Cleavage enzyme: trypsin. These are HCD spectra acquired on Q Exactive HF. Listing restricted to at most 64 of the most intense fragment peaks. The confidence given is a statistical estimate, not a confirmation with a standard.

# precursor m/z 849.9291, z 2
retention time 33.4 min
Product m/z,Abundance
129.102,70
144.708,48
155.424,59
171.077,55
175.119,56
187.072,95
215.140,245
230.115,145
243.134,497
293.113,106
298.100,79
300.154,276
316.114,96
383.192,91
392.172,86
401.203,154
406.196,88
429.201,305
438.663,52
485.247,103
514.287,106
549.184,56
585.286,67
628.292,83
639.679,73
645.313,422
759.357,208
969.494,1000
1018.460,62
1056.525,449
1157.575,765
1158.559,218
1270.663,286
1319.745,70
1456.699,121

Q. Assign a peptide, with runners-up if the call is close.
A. LEGEITSPINPGVGC[Carbamidomethyl]R, probability 0.99

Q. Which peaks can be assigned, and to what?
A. y1 at 175.119, internal EG at 187.072, a2 at 215.140, b2 at 243.134, b3 at 300.154, internal EGE at 316.114, y3 at 392.172, a4 at 401.203, b4 at 429.201, y9++ at 485.247, y6-NH3 at 628.292, y6 at 645.313, y7 at 759.357, y9 at 969.494, y10 at 1056.525, y11 at 1157.575, y12 at 1270.663

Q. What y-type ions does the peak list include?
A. y1, y3, y6, y7, y9, y10, y11 and y12.